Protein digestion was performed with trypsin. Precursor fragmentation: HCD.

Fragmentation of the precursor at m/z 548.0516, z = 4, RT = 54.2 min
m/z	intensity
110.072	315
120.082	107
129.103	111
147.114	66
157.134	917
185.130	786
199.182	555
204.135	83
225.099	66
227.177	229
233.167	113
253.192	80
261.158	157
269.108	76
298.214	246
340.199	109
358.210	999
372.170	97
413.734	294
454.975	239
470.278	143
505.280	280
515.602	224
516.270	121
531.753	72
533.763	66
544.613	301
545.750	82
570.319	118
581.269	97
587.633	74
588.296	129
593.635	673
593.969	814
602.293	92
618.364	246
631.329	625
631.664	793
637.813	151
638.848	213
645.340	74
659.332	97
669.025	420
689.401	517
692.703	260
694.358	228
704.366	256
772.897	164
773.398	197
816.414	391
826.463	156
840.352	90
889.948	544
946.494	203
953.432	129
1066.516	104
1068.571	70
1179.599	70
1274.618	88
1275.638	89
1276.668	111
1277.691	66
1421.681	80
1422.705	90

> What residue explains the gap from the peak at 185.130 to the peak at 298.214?
The difference is 113.084, which corresponds to leucine or isoleucine (L/I), residue mass 113.084.

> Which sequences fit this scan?
LAIIFSHMHAELHALFPGGK (confident, 99%)

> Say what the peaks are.
m/z 147.114: y(1)
m/z 204.135: y(2)
m/z 261.158: y(3)
m/z 358.210: y(4)
m/z 505.280: y(5)
m/z 618.364: y(6)
m/z 689.401: y(7)
m/z 826.463: y(8)
m/z 413.734: y(8)²⁺
m/z 470.278: y(9)²⁺
m/z 570.319: y(11)²⁺
m/z 638.848: y(12)²⁺
m/z 704.366: y(13)²⁺
m/z 772.897: y(14)²⁺
m/z 515.602: y(14)³⁺
m/z 816.414: y(15)²⁺
m/z 544.613: y(15)³⁺
m/z 889.948: y(16)²⁺
m/z 593.635: y(16)³⁺
m/z 946.494: y(17)²⁺
m/z 631.329: y(17)³⁺
m/z 669.025: y(18)³⁺
m/z 692.703: y(19)³⁺
m/z 185.130: b(2)
m/z 298.214: b(3)
m/z 129.103: y(1)-H2O
m/z 340.199: y(4)-H2O
m/z 157.134: a(2)
m/z 199.182: int. II-CO
m/z 225.099: int. SH
m/z 227.177: int. II
m/z 269.108: int. HM
m/z 372.170: int. FSH
m/z 110.072: H immonium
m/z 120.082: F immonium
m/z 593.969: y(16)³⁺ 13C
m/z 631.664: y(17)³⁺ 13C
m/z 773.398: y(14)²⁺ 13C

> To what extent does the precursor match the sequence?
The calculated value is m/z 548.0477, and the resulting error is +7.2 ppm.

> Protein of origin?
E3 ubiquitin-protein ligase CBL-C (CBLC, Q9ULV8), residues 124 to 143.

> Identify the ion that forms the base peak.
The peak at m/z 358.210 is the ion y(4), which here means the last 4 residues (PGGK), charge 1+.